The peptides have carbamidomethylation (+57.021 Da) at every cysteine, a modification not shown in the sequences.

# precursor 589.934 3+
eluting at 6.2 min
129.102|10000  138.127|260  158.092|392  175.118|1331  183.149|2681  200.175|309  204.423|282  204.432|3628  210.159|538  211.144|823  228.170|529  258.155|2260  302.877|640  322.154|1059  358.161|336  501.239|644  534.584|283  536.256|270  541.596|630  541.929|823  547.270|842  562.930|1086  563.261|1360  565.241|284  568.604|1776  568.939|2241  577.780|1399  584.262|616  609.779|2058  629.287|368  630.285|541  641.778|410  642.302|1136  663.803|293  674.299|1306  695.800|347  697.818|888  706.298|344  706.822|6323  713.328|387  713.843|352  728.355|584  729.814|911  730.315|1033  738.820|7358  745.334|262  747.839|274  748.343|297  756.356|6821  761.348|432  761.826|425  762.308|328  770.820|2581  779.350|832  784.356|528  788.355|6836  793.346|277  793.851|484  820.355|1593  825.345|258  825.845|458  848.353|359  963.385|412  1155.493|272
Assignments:
175.118  y1 +R
322.154  y2 +M[Oxidation]
565.241  y4 +NE
641.778  y10++
706.298  y11++ +E
770.820  y12++ +E
820.355  y13++ +V
228.170  b2 +KV
158.092  y1-NH3
258.155  y2-CH4SO
501.239  y4-CH4SO
630.285  y5-CH4SO
848.353  y7-CH4SO
963.385  y8-CH4SO
609.779  y10-CH4SO++
674.299  y11-CH4SO++
738.820  y12-CH4SO++
762.308  y12-NH3++
788.355  y13-CH4SO++
210.159  b2-H2O
211.144  b2-NH3
200.175  a2
568.604  precursor-CH4SO+++
584.262  precursor-NH3+++
358.161  internal VEE
568.939  precursor-CH4SO+++ isotope
Likeliest peptide: KVEEVRDAM[Oxidation]ENEM[Oxidation]R (prob. 0.90)
Share of listed intensity explained: 43% | Backbone bonds with an ion: 7 of 13 | Source protein: MICOS complex subunit Mic60 (Immt, Q8CAQ8) | Location: 466-479 | Taxon: Mus musculus

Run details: Taxon: Mus musculus. The sample: genotype: wild type; treatment: anti-MCCA antibody pull-down. The enzyme used for digestion was trypsin. Spectra were acquired by HCD fragmentation; the instrument was Q Exactive.